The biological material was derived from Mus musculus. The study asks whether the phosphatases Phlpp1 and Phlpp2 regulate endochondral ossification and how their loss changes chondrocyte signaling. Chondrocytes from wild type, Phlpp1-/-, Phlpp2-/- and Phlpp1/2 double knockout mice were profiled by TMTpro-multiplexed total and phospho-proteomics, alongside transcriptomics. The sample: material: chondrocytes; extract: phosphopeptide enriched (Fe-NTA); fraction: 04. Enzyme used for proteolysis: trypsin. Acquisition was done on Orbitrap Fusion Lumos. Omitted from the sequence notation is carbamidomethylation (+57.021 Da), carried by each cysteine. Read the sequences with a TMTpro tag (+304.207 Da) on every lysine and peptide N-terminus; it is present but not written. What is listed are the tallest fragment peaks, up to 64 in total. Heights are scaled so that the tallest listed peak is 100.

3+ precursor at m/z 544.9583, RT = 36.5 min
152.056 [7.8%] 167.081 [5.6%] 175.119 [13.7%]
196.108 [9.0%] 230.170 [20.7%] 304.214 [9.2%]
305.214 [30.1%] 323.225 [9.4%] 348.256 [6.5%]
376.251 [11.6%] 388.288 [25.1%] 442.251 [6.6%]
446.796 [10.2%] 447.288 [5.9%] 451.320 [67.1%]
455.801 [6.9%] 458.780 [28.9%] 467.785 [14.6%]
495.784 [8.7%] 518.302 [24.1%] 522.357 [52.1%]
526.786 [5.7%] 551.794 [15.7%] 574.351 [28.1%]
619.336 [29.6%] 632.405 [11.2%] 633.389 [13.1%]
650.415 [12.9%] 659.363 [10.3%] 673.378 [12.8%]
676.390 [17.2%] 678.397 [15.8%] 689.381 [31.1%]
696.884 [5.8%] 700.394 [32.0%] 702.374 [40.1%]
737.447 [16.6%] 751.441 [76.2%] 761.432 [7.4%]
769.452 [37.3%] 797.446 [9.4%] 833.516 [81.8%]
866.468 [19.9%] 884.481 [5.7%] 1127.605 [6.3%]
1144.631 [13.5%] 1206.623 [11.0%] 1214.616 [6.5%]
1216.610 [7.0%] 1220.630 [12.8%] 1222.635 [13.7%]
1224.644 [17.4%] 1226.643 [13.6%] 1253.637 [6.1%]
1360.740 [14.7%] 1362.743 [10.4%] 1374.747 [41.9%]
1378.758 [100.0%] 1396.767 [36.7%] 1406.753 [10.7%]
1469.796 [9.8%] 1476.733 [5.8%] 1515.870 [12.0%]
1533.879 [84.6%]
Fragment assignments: {"y1": 451.320, "y2²⁺": 304.214, "y4": 833.516, "b1": 376.251, "b2": 447.288, "b4": 619.336, "y5-H3PO4²⁺": 458.780, "b5-H3PO4": 702.374, "a1": 348.256, "tag ion": 305.214}
Rank 1: AAGDT[+79.9663]PERK [99%]
Precursor error: +0.1 ppm
Explained intensity: 23%
Bonds covered: 6 of 8
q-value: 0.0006
Protein match: Protein capicua homolog (Cic, Q924A2)
Location: 2217-2225
Residues the ladder does not order: G3-D4, P6-E7